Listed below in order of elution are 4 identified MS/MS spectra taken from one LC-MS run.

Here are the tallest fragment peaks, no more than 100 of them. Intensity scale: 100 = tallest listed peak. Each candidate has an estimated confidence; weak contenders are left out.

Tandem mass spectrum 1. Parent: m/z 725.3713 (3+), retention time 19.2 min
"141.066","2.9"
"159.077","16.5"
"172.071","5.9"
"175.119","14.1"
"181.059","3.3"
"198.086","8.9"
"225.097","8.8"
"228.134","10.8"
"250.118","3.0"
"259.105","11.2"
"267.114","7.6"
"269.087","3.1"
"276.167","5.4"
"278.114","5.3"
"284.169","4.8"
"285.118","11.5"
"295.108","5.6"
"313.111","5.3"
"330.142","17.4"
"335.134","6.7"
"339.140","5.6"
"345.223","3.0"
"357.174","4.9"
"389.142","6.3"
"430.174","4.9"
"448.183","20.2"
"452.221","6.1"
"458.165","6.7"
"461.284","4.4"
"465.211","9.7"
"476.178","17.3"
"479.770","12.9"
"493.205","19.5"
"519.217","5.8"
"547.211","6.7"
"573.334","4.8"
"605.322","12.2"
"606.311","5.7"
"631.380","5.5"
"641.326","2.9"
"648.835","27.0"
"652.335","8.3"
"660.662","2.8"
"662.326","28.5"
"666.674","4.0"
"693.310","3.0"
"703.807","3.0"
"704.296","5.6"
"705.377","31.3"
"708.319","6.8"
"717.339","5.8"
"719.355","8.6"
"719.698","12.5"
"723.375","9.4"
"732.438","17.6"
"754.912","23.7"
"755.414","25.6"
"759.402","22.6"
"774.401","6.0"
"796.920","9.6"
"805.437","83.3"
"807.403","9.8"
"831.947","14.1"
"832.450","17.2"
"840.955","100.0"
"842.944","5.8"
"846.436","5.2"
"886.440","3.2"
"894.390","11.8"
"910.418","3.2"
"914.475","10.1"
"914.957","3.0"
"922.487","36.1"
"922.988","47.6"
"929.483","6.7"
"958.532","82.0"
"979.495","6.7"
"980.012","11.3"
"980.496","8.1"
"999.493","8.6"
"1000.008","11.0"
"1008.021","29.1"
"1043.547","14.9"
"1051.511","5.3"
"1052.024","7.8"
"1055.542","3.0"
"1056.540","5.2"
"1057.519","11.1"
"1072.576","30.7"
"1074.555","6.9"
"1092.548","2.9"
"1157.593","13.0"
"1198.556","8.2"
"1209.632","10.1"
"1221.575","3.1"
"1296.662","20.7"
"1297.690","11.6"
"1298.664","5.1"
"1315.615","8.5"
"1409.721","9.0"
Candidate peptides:
* ASGNYATVISHN[Deamidated]PETKKTRV: 0.90
Modifications: deamidation on N12
Calculated monoisotopic mass: 2173.1127 Da
Precursor error: -9.5 ppm
Intensity explained: 24%
Order not fixed by the main ion series: A6-T7, V8-I9, S10-V20
Explained peaks:
141.066 b(2)-H2O
159.077 b(2)
198.086 b(3)-H2O
259.105 internal-SGN
313.111 b(4)-NH3
330.142 b(4)
335.134 internal-GNY
465.211 a(5)
476.178 b(5)-NH3
493.205 b(5)
547.211 b(6)-NH3
719.698 precursor-NH3 3+
755.414 y(13) 2+
832.450 y(15)-H2O 2+
914.475 y(16)-NH3 2+
922.988 y(16) 2+
980.012 y(17) 2+
1000.008 y(18)-NH3 2+
1043.547 y(19)-NH3 2+
1052.024 y(19) 2+
1198.556 b(12)-H2O
1297.690 y(11)

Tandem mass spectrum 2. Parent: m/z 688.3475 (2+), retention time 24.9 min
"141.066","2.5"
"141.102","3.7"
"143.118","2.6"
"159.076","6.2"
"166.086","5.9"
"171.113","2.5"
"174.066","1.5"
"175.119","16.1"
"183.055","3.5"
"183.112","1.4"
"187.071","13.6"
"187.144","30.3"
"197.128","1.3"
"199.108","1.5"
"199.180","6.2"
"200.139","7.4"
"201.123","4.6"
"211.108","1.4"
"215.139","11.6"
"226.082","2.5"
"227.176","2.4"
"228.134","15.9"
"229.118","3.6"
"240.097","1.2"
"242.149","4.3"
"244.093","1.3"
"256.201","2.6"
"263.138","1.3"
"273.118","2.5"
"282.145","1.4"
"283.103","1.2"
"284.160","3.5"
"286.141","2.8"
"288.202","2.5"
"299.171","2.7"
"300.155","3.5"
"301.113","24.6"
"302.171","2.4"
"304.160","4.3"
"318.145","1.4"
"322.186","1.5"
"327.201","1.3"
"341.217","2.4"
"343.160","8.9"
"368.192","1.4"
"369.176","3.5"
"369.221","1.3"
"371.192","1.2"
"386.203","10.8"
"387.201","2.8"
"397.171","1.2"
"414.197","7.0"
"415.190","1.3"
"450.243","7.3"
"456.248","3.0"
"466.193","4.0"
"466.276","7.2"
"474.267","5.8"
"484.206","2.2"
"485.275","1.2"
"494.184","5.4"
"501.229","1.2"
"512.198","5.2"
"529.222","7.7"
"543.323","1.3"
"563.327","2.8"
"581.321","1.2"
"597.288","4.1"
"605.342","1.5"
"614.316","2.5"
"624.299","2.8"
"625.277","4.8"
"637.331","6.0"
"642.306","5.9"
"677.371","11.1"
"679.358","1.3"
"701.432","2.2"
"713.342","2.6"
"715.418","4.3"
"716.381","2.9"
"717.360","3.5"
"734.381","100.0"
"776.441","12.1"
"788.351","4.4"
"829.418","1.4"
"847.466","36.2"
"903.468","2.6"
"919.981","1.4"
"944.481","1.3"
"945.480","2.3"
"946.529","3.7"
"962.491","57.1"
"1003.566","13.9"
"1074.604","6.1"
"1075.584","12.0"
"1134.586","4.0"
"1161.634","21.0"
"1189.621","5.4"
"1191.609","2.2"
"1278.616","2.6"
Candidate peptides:
* GENLDLPYGLER: 0.99
Modifications: none
Calculated monoisotopic mass: 1374.6779 Da
Precursor error: +1.8 ppm
Intensity explained: 61%
Order not fixed by the main ion series: G1-E2, G9-L10
Explained peaks:
143.118 internal-GL-CO
159.076 a(2)
171.113 internal-GL
175.119 y(1)
187.071 b(2)
200.139 internal-NL-CO
201.123 internal-LD-CO
226.082 internal-EN-H2O
228.134 internal-NL
229.118 internal-LD
244.093 internal-EN
273.118 a(3)
282.145 internal-GLE-H2O
283.103 b(3)-H2O
300.155 internal-GLE
301.113 b(3)
304.160 y(2)
318.145 internal-PYG
343.160 internal-NLD
386.203 a(4)
397.171 b(4)-NH3
414.197 b(4)
474.267 y(4)
501.229 a(5)
512.198 b(5)-NH3
529.222 b(5)
614.316 a(6)
624.299 b(6)-H2O
625.277 b(6)-NH3
637.331 y(5)
642.306 b(6)
717.360 y(6)-NH3
734.381 y(6)
847.466 y(7)
944.481 y(8)-H2O
962.491 y(8)
1075.584 y(9)
1189.621 y(10)

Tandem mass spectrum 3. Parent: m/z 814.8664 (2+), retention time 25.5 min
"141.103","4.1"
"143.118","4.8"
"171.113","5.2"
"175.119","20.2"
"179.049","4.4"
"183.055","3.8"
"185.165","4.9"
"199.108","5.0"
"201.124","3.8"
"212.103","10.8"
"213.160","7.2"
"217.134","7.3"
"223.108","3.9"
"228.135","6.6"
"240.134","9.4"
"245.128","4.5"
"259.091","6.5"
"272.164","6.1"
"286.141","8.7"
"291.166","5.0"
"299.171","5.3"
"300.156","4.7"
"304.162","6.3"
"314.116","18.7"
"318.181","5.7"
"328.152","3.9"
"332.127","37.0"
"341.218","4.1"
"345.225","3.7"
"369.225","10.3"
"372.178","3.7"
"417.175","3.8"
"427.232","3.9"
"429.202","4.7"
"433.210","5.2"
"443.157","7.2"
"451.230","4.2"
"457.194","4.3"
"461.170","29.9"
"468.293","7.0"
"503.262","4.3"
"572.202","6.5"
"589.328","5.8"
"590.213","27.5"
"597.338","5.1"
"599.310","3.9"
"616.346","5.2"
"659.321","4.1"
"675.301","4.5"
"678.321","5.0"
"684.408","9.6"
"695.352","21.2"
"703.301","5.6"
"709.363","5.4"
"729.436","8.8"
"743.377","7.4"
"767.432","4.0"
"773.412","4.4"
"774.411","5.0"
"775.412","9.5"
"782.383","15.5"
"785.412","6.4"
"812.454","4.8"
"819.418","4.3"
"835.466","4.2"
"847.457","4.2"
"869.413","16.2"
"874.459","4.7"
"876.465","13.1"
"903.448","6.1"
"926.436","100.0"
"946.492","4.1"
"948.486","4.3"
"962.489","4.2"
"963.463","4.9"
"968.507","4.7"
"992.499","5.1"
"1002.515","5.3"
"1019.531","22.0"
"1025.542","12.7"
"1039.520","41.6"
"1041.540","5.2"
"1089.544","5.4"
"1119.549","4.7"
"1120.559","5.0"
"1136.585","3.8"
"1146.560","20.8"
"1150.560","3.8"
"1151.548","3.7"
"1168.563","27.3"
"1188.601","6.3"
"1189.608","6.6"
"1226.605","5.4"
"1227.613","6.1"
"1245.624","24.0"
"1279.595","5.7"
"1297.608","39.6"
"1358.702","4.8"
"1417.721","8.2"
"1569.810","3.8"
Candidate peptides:
* [Carbamyl]-C[Carbamidomethyl]KEEIGSSPFFER: 0.90
Modifications: carbamylation on the N-terminus and carbamidomethylation on C1
Calculated monoisotopic mass: 1627.7301 Da
Precursor error: -7.2 ppm
Intensity explained: 34%
Order not fixed by the main ion series: C1-K2, P9-F10
Explained peaks:
175.119 y(1)
300.156 internal-EIG
304.162 y(2)
372.178 internal-EEI
451.230 y(3)
678.321 y(5)-NH3
695.352 y(5)
703.301 b(5)
782.383 y(6)
869.413 y(7)
926.436 y(8)
1039.520 y(9)
1150.560 y(10)-H2O
1168.563 y(10)
1279.595 y(11)-H2O
1297.608 y(11)

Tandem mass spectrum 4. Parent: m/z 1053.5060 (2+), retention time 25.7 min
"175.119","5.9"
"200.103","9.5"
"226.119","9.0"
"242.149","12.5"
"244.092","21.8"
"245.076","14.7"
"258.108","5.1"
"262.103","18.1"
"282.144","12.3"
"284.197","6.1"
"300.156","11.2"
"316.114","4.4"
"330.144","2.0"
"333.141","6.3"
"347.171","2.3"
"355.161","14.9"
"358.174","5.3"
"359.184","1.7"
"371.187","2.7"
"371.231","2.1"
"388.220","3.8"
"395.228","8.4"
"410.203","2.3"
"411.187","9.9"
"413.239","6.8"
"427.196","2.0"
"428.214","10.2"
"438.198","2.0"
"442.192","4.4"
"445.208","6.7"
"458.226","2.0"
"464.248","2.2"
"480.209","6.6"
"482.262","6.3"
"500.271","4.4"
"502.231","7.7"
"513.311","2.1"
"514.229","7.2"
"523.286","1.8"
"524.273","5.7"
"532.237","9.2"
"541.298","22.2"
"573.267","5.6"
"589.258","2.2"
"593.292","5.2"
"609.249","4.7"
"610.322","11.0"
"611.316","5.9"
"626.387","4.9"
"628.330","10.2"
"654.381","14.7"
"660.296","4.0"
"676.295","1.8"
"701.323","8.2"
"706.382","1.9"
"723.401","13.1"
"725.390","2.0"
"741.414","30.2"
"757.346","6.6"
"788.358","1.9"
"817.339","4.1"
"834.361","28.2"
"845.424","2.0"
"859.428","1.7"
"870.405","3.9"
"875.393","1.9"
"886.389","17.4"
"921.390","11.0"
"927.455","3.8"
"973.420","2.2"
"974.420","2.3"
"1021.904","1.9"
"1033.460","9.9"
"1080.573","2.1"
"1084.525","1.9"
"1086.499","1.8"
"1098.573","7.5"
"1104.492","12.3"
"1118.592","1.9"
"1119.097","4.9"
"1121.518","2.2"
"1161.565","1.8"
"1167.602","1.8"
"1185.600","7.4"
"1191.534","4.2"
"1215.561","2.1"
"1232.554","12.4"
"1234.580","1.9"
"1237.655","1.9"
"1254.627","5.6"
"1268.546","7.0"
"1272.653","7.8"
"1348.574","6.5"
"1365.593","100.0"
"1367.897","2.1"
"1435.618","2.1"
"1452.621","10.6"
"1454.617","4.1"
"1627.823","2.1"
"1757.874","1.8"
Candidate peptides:
* LQEK[Acetyl]LSPPYSSPQEFAQD: 0.95
Modifications: acetylation on K4
Calculated monoisotopic mass: 2104.9953 Da
Precursor error: +1.0 ppm
Intensity explained: 73%
Order not fixed by the main ion series: L1-Q2, P8-Y9, P12-Q13, Q17-D18
Explained peaks:
200.103 internal-AQ
226.119 internal-PQ
242.149 b(2)
244.092 y(2)-H2O
245.076 y(2)-NH3
258.108 internal-QE
262.103 y(2)
282.144 internal-SPP
284.197 internal-K[Acetyl]L
300.156 internal-EK[Acetyl]
316.114 y(3)-NH3
333.141 y(3)
347.171 internal-FAQ
355.161 internal-PQE
358.174 internal-PPY
371.187 b(3)
371.231 internal-K[Acetyl]LS
395.228 internal-LSPP
410.203 internal-QEK[Acetyl]-H2O
413.239 internal-EK[Acetyl]L
428.214 internal-QEK[Acetyl]
442.192 internal-SPQE
445.208 internal-SPPY
480.209 y(4)
500.271 internal-EK[Acetyl]LS
502.231 internal-PQEF
523.286 b(4)-H2O
524.273 b(4)-NH3
532.237 internal-PPYSS
541.298 b(4)
573.267 internal-PQEFA
609.249 y(5)
626.387 a(5)
654.381 b(5)
660.296 internal-PYSSPQ
701.323 internal-PQEFAQ
723.401 b(6)-H2O
741.414 b(6)
817.339 y(7)-NH3
834.361 y(7)
921.390 y(8)
1080.573 b(9)-H2O
1098.573 b(9)
1167.602 b(10)-H2O
1185.600 b(10)
1254.627 b(11)-H2O
1268.546 y(11)
1272.653 b(11)
1348.574 y(12)-NH3
1365.593 y(12)
1435.618 y(13)-NH3
1452.621 y(13)

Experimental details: The sample was prepared from Homo sapiens. Sample conditions: run type: fraction series; strain: Jurkat; material: cell lysate; extract: ubiquitinated peptides (COFRADIC enrichment); method: Q Exactive. Fragmentation mode: HCD.